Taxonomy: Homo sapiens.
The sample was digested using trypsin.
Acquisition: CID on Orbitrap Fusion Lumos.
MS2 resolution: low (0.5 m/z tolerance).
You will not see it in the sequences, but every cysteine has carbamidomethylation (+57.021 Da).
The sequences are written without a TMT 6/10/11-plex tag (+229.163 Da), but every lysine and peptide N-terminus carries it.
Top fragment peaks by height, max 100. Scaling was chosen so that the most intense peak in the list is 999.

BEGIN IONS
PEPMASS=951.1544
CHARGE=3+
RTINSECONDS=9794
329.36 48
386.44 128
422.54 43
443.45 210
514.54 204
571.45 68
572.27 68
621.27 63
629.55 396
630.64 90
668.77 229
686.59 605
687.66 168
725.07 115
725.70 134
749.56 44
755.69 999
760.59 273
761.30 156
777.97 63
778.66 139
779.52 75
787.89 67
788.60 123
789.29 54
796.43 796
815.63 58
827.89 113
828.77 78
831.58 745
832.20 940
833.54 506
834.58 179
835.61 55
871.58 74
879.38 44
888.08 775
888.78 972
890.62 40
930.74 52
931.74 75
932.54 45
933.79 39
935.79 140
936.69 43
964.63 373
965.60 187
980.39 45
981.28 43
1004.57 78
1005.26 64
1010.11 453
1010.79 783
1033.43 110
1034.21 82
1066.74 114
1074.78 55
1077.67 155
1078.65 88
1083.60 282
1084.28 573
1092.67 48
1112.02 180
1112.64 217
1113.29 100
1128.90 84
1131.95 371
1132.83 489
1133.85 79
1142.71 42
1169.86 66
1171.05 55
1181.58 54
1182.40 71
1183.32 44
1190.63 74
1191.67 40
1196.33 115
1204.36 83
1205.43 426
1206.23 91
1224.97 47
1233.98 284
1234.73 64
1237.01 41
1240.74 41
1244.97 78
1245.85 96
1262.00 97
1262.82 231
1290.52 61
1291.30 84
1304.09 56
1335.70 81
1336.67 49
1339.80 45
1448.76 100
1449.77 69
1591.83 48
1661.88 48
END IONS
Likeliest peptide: LIESTSTMDGAIAAALLMFGDAGGGPR - almost certain, 99%
Molecular formula: C120[13C]4H204N31[15N]O40S2
Theoretical neutral mass: 2850.4459 Da
Precursor mass error: -1.6 ppm
Share of listed intensity explained: 47%
Backbone bonds with an ion: 15 of 26
Taxon: Homo sapiens
Observed mass: 2850.441 Da
Peak annotations:
y3: 329.36
y4: 386.44
y5: 443.45
y6: 514.54
y7: 629.55
y7 iso1: 630.64
y8: 686.59
y8 iso1: 687.66
b12++: 725.07
b5-H2O: 755.69
b13++: 760.59
y9-H2O: 815.63
b15++: 831.58
y9: 833.54
y9 iso1: 834.58
b16++: 888.08
b17-H2O++: 935.79
y10: 964.63
y10 iso1: 965.60
b18++: 1010.11
y11: 1077.67
y11 iso1: 1078.65
b19++: 1083.60
b8: 1092.67
b21++: 1169.86
b22-H2O++: 1196.33
b22++: 1205.43
b23-H2O++: 1224.97
b23++: 1233.98
y13: 1262.00
b11: 1335.70
b11 iso1: 1336.67
b12: 1448.76
b12 iso1: 1449.77
b15: 1661.88